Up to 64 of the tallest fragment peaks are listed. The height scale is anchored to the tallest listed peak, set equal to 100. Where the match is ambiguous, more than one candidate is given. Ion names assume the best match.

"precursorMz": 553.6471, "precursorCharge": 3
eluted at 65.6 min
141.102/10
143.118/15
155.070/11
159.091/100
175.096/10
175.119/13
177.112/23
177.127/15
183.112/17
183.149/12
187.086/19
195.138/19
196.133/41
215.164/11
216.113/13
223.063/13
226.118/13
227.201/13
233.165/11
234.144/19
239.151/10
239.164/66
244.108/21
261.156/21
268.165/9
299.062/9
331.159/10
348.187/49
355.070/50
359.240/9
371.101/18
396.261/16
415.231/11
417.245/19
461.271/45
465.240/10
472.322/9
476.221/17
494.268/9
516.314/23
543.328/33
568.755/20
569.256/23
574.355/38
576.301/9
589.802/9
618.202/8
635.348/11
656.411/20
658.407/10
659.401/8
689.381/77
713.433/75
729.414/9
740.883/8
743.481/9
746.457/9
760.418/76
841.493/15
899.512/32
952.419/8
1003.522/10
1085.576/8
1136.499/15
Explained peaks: 234.144 [y2]; 348.187 [y3]; 461.271 [y4]; 574.355 [y5]; 689.381 [y6]; 760.418 [y7]; 1003.522 [y9]; 396.261 [b4]; 543.328 [b5]; 656.411 [b6]; 713.433 [b7]; 899.512 [b8]; 1085.576 [b10]; 331.159 [y3-NH3]; 465.240 [y8-NH3^2+]; 216.113 [int(GW-CO)]; 244.108 [int(GW)]; 268.165 [int(PGI)]; 415.231 [int(PGIF)]; 159.091 [imm(W)]
Assignment: KPGIFLGWADLLNSK (99%)
Modifications: none | Formula: C79H123N19O20 | Calculated monoisotopic mass: 1657.9192 Da | Precursor mass error: +0.2 ppm | Share of listed intensity explained: 49% | Bond coverage: 10 of 14 | Protein: Protein I'm not dead yet (Indy, Q9VVT2) | Organism: Drosophila melanogaster | Precursor neutral mass: 1657.919 Da

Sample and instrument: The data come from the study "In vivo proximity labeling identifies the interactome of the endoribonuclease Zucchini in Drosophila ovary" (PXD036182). Sample origin: Drosophila melanogaster. Sample conditions: material: ovary; extract: streptavidin-enriched biotinylated peptides. Enzymatic digestion was performed using trypsin. Acquired on Orbitrap Eclipse with HCD.